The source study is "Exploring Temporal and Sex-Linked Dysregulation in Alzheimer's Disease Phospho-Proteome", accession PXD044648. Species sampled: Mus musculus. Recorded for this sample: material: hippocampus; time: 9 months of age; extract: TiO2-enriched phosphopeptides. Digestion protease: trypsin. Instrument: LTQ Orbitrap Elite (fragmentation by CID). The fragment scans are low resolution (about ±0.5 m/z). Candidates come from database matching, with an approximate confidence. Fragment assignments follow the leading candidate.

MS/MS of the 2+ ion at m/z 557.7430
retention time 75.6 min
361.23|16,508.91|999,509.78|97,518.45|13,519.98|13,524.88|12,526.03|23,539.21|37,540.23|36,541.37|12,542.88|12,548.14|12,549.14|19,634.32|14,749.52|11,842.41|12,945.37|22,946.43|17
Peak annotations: 361.23 is y2+, 842.41 is b7-H3PO4+, 508.91 is p-H3PO4++
Possible peptides:
  VS[+79.9663]VDC[+57.0215]LWR (secure)
Precursor error: +3.2 ppm
Cleavages seen: 1 of 7
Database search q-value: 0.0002
Source protein: NACHT and WD repeat domain-containing protein 2 (Nwd2, Q6P5U7)
Position in protein: 1684-1691